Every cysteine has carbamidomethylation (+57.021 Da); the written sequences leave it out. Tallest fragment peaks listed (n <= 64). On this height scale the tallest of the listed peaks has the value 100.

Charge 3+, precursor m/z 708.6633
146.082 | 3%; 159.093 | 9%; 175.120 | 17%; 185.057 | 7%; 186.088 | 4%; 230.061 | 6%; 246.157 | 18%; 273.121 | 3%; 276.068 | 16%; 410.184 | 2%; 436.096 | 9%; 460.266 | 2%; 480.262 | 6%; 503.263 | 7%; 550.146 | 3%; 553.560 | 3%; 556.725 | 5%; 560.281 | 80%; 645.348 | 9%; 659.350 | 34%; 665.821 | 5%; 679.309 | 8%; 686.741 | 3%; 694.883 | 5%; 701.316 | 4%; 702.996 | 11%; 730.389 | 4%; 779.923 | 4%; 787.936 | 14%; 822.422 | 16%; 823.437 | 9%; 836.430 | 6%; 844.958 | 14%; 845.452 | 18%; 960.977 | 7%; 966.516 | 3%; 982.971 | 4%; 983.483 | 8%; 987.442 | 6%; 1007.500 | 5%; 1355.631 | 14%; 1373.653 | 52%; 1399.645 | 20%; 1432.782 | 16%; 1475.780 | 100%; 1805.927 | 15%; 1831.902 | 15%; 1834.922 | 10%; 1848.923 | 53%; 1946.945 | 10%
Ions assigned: y1 (175.120), int GQ (186.088), b2 (276.068), b3 (436.096), y4 (480.262), b4 (550.146), y11++ (645.348), y12++ (694.883), precursor-NH3+++ (702.996), y14++ (787.936), y15-NH3++ (836.430), y15++ (844.958), y13 (1475.780), y16-NH3 (1831.902), y16 (1848.923), y17-NH3 (1946.945)
Rank 1: CDCNVSVRPK(carb)GQAEFGTR
Confidence in the match: doubtful, 25%
Alternatives: another sequence or form, leaning, 75%

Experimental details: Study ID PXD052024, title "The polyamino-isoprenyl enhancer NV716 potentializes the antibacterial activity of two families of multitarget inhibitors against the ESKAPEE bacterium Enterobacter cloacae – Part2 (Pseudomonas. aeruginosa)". The sample material stems from Pseudomonas aeruginosa BWHPSA046. Sample details: strain: PAO1; material: total cell lysate; extract: streptavidin enrichment of desthiobiotin-clicked proteins. Digestion was done with trypsin. Acquired on Q Exactive Plus. Fragment m/z values are singly charged equivalents where a charge could be assigned, and as recorded otherwise.